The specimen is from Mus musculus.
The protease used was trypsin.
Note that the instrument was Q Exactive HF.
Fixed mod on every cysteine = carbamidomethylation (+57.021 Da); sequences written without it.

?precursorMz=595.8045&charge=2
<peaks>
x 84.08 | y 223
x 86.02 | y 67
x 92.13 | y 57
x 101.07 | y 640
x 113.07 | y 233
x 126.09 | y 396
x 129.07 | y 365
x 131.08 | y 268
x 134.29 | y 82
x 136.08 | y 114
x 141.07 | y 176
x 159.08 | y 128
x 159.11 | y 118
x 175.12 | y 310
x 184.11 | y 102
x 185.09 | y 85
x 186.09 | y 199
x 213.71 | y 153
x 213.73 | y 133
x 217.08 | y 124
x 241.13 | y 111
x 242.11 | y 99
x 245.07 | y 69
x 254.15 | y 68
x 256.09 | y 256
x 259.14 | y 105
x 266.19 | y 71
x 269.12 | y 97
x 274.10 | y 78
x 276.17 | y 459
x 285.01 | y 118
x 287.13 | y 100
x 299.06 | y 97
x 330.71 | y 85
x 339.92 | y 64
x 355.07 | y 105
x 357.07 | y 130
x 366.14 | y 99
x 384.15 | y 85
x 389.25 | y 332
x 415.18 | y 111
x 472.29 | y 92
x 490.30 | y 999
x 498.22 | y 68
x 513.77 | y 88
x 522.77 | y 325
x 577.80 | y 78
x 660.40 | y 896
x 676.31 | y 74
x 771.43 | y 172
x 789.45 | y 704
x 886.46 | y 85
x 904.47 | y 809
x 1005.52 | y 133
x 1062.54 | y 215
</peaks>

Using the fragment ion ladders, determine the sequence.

Converting the precursor at m/z 595.8045 (2+) to neutral mass gives 1189.594 Da.

y-ion ladder, read starting at the C-terminus, from H2O plus a proton (19.018):
y1 175.12: +156.10 = R
y2 276.17: +101.05 = T
y3 389.25: +113.08 = L/I
y4 490.30: +101.05 = T
y ion 660.40: +170.10 = a gap that may be A + V, or G + L/I (this step gives no order)
y ion 789.45: +129.05 = E
y ion 904.47: +115.02 = D
y ion 1005.52: +101.05 = T
y ion 1062.54: +57.02 = G
Difference between MH+ and the last y ion: 128.06 = a gap that may be Q, or A + G (this step gives no order)

b series, N-terminal end first, starting from the mass of a proton (1.007):
b ion 129.07: +128.06 = a gap that may be Q, or A + G (this step gives no order)
b ion 186.09: +57.02 = G
b ion 287.13: +101.04 = T

What the steps support is [128.06 Da]GTDE[170.10 Da]TLTR; they leave the rest open. L is written for L/I.

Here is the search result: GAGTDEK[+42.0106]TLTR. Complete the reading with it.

Gap 128.06 -> GA (128.059)
Gap 170.10 -> K[+42.0106] (170.106)
Its calculated mass is 1189.594 Da, and the precursor gives 1189.594.

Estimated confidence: very high
Identified fragments: 490.30 y(4), 660.40 y(5), 904.47 y(7), 789.45 y(6), 101.07 a(2), 276.17 y(2), 126.09 imm K(ac)-NH3, 129.07 b(2), 389.25 y(3), 522.77 y(9)-H2O^2, 175.12 y(1), 131.08 int. GT-CO, 1062.54 y(9), 186.09 b(3), 141.07 int. GT-H2O, 1005.52 y(8), 159.08 int. GT, 217.08 int. TD, 415.18 int. DEK[+42.0106], 259.14 y(2)-NH3, 287.13 b(4), 269.12 b(4)-H2O, 472.29 y(4)-H2O, 886.46 y(7)-H2O, 384.15 b(5)-H2O, 330.71 y(5)^2